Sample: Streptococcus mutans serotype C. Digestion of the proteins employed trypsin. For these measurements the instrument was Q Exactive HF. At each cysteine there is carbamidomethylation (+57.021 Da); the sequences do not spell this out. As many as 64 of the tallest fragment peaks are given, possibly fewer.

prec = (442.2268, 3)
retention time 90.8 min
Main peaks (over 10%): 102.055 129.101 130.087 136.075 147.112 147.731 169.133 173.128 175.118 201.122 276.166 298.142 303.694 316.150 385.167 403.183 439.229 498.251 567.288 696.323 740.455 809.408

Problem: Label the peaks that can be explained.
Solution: y1 +R at 175.118; y2 +T at 276.166; y3 +Y at 439.229; y4 +Q at 567.288; y5 +E at 696.323; y6 +I at 809.408; b2 +SL at 201.122; b3 +D at 316.150; b4 +S at 403.183; b3-H2O at 298.142; b4-H2O at 385.167; b5-H2O at 498.251; a2 at 173.128; imm(E) at 102.055; imm(Y) at 136.075

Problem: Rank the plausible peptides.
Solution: SLDSIIEQYTR, probability 90%

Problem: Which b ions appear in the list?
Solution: b2, b3 and b4.

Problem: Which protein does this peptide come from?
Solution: Uridine kinase (udk, Q8DTG1), residues 153 to 163.

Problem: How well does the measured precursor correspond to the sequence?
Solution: Expected m/z 442.2296; deviation -6.4 ppm.

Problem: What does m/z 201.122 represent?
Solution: Identity of m/z 201.122: b2 - the first 2 residues (SL), charge 1+.